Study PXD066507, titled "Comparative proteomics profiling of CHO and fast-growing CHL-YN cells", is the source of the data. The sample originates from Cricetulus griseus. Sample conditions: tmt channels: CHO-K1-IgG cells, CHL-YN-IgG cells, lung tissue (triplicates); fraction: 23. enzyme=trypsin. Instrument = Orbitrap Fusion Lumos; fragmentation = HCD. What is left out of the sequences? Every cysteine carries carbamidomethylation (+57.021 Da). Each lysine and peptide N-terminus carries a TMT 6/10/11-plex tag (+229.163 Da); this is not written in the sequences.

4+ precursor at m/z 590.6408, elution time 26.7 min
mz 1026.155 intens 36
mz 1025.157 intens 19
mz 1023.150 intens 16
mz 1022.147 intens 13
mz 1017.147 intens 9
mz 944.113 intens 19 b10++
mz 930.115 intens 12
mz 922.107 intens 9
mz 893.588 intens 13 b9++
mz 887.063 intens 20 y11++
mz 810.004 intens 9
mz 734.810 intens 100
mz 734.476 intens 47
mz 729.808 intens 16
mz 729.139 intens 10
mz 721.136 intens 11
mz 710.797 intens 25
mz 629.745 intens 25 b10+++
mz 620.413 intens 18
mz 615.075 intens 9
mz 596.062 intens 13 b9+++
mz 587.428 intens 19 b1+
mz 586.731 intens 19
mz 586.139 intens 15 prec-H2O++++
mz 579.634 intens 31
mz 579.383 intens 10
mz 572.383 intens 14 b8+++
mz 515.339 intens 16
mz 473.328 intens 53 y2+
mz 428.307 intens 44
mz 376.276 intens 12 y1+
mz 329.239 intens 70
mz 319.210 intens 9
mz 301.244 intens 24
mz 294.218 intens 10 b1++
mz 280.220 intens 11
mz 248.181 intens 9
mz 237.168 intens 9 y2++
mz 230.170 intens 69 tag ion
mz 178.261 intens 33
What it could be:
#1 KPKKATGSATPK - 90%
Modifications: only the fixed ones
Elemental formula: C93[13C]20H196N21[15N]5O26
Cleavages seen: 5 of 11
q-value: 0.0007
Precursor neutral mass: 2358.534 Da
Stretches of unproven order: P2-S8